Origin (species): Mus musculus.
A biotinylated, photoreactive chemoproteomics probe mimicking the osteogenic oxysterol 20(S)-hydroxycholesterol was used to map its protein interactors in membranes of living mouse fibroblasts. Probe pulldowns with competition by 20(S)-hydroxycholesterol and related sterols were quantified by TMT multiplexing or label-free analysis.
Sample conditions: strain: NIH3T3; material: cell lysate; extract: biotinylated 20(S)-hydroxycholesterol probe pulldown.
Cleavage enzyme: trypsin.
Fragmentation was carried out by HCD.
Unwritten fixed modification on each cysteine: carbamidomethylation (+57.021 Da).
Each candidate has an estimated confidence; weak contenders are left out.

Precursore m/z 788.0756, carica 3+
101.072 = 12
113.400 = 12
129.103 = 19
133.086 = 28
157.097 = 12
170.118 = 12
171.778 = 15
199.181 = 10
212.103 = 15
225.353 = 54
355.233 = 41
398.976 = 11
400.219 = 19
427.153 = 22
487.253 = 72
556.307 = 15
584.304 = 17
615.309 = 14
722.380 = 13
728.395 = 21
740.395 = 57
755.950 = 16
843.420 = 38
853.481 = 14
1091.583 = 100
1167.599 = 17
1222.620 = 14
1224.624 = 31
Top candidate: [Carbamyl]-IKGDVPSVGLEGPNIDLQGPEGK
Match confidence: very low, 35%
Other contenders: another sequence or form [moderate, 65%]
Peak labels: 487.253 = y5 | 615.309 = y6 | 728.395 = y7 | 843.420 = y8 | 1167.599 = y11 | 584.304 = y11(2+) | 1224.624 = y12 | 157.097 = b1 | 556.307 = b5 | 740.395 = b7 | 722.380 = b7-18 | 129.103 = a1 | 212.103 = PN internal | 400.219 = KGDV internal | 101.072 = Imm-Q